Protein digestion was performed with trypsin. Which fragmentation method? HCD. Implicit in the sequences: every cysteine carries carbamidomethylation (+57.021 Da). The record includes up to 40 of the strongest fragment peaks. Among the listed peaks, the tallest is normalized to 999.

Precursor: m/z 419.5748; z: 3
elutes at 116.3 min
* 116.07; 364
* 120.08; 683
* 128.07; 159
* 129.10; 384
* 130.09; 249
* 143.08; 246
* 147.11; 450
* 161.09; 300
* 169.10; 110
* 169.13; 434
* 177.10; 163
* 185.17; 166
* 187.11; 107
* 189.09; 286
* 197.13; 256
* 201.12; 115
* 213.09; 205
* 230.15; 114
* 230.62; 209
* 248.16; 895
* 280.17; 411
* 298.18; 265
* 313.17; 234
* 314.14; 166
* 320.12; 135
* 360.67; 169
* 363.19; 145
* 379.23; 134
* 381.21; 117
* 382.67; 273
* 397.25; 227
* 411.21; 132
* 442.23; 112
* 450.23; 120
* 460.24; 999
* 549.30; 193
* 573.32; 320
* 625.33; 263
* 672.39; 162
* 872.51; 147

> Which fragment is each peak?
| m/z | ion |
|---|---|
| 147.11 | y1 +K |
| 248.16 | y2 +T |
| 363.19 | y3 +D |
| 460.24 | y4 +P |
| 230.62 | y4²⁺ |
| 573.32 | y5 +L |
| 672.39 | y6 +V |
| 872.51 | y8 +TV |
| 189.09 | b2 +ST |
| 129.10 | y1-H2O |
| 130.09 | y1-NH3 |
| 230.15 | y2-H2O |
| 116.07 | y2-NH3²⁺ |
| 442.23 | y4-H2O |
| 161.09 | a2 |
| 169.13 | int PV-CO |
| 197.13 | int PV |
| 201.12 | int VT |
| 213.09 | int PD |
| 280.17 | int TPV-H2O |
| 298.18 | int TPV |
| 314.14 | int PDT |
| 397.25 | int PVTV |

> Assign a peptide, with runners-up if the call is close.
1) STPVTVVLPDTK (high, 99%)

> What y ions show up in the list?
y1, y2, y3, y4, y5, y6 and y8.

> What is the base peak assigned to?
The ion observed at m/z 460.24 is y4. It represents the last 4 residues (PDTK), charge 1+.